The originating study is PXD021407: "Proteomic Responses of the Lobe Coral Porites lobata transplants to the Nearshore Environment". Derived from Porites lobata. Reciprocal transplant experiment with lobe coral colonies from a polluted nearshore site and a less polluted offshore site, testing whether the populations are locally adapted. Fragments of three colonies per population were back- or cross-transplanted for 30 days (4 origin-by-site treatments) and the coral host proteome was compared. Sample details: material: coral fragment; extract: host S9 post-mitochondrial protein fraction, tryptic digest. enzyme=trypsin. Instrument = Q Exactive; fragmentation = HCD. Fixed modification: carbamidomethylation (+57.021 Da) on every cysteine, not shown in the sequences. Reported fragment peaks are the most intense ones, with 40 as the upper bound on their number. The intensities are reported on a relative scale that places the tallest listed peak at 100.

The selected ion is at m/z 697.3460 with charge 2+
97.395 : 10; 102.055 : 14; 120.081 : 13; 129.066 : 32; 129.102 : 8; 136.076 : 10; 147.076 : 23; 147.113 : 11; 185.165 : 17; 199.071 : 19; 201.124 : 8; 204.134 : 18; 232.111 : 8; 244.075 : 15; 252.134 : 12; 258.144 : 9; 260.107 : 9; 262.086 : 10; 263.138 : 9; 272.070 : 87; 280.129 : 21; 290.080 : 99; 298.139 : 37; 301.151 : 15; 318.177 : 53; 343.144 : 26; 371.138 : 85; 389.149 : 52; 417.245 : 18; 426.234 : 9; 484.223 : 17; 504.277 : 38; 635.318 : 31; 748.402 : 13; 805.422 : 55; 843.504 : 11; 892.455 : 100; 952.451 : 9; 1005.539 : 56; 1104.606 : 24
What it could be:
1) ECVLSGLMSVNGK - 99%
PTMs: only the fixed ones | Calculated mass: 1392.6741 Da | Bond coverage: 11 of 12 | Protein: Rab GDP dissociation inhibitor (PLOB_00019207, A0ABN8RGQ6)
Labelled peaks:
97.395 : 10 [n/a]; 102.055 : 14 [a1]; 120.081 : 13 [n/a]; 129.066 : 32 [n/a]; 129.102 : 8 [y1-18]; 136.076 : 10 [n/a]; 147.076 : 23 [n/a]; 147.113 : 11 [y1]; 185.165 : 17 [n/a]; 199.071 : 19 [n/a]; 201.124 : 8 [internal LS]; 204.134 : 18 [y2]; 232.111 : 8 [internal CV-28]; 244.075 : 15 [n/a]; 252.134 : 12 [n/a]; 258.144 : 9 [internal LSG]; 260.107 : 9 [internal CV]; 262.086 : 10 [a2]; 263.138 : 9 [n/a]; 272.070 : 87 [b2-18]; 280.129 : 21 [n/a]; 290.080 : 99 [b2]; 298.139 : 37 [n/a]; 301.151 : 15 [y3-17]; 318.177 : 53 [y3]; 343.144 : 26 [n/a]; 371.138 : 85 [b3-18]; 389.149 : 52 [b3]; 417.245 : 18 [y4]; 426.234 : 9 [n/a]; 484.223 : 17 [b4-18]; 504.277 : 38 [y5]; 635.318 : 31 [y6]; 748.402 : 13 [y7]; 805.422 : 55 [y8]; 843.504 : 11 [n/a]; 892.455 : 100 [y9]; 952.451 : 9 [n/a]; 1005.539 : 56 [y10]; 1104.606 : 24 [y11]